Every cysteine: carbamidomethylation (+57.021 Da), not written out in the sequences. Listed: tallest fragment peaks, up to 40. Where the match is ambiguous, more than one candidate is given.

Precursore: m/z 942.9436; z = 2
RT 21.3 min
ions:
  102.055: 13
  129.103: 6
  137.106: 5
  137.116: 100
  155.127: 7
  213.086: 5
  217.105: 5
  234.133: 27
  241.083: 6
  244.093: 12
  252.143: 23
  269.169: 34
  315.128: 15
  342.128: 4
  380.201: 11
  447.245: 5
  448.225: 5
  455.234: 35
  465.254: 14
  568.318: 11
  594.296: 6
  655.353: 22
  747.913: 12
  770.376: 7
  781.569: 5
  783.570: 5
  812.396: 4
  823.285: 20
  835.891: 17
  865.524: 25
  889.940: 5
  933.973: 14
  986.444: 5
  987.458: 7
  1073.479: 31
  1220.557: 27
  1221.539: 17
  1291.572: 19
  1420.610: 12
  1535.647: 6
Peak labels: 155.127 = y1 | 269.169 = y2 | 455.234 = y4 | 568.318 = y5 | 655.353 = y6 | 770.376 = y7 | 986.444 = y9 | 1073.479 = y10 | 1220.557 = y11 | 1291.572 = y12 | 1420.610 = y13 | 835.891 = y15²⁺ | 465.254 = b4 | 594.296 = b5 | 812.396 = b7 | 137.116 = y1-H2O | 252.143 = y2-NH3 | 380.201 = y3-H2O | 447.245 = b4-H2O | 448.225 = b4-NH3 | 244.093 = int(NE) | 315.128 = int(NEA) | 102.055 = imm(E)
Leading candidate: VDK(+8.01)NEAFSSEDSLGENK(+8.01)
Match confidence: almost certain
Mods: a heavy SILAC label on K3 and a heavy SILAC label on K17; Chemical formula: C65[13C]12H121N17[15N]4O33; Mass error: +0.4 ppm; Matched intensity: 72%; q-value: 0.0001; Protein match: N-acetyltransferase ESCO2 (ESCO2, Q56NI9); Position in protein: 301-317; Neutral mass: 1883.873 Da

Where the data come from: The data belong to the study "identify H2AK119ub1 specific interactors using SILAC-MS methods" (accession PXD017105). This one is from Homo sapiens. Conditions of this sample: strain: HEK293T; material: nuclear extract pull-down; extract: mononucleosome pull-down, in-gel digest; bait: H2AK119ub1 mononucleosome and unmodified H2A mononucleosome mixed. Digestion enzyme: trypsin. Instrument: Q Exactive (fragmentation by HCD).